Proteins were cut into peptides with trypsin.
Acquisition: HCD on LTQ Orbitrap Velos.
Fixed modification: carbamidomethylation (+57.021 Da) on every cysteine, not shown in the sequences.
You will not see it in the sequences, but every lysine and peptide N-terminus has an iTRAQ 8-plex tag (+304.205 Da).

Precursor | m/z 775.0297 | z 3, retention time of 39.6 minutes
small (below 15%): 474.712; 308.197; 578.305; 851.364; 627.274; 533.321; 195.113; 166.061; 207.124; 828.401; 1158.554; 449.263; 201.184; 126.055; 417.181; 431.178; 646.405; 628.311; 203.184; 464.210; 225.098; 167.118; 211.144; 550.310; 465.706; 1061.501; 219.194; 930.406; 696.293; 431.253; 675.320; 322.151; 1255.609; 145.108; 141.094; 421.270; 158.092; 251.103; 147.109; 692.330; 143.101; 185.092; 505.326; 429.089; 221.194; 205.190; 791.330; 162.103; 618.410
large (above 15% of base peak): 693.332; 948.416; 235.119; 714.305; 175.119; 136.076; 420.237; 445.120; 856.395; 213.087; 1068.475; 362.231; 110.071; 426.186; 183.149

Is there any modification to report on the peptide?
Modifications to report: none.

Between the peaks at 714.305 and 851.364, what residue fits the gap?
A gap of 137.059 fits histidine (H), residue mass 137.059.

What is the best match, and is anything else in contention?
GSEDYPDPPLPHSYSSDR
Confidence in the match: firm

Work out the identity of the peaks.
110.071,immonium H
136.076,immonium Y
158.092,y1-NH3
167.118,int PP-CO
175.119,y1
183.149,int PL-CO
185.092,int PD-CO
195.113,int PP
207.124,int PH-CO
211.144,int PL
213.087,int PD
225.098,int HS
235.119,int PH
251.103,int SY
308.197,int PPL
322.151,int PHS
362.231,b1
417.181,y7-H2O^2
421.270,a2
426.186,y7^2
431.253,b2-H2O
449.263,b2
464.210,y4
465.706,y8-H2O^2
474.712,y8^2
550.310,a3
578.305,b3
627.274,y5
628.311,y11^2
675.320,b4-H2O
693.332,b4
696.293,y6-H2O
714.305,y6
828.401,a5
851.364,y7
856.395,b5
948.416,y8
1061.501,y9
1068.475,b7
1158.554,y10
1255.609,y11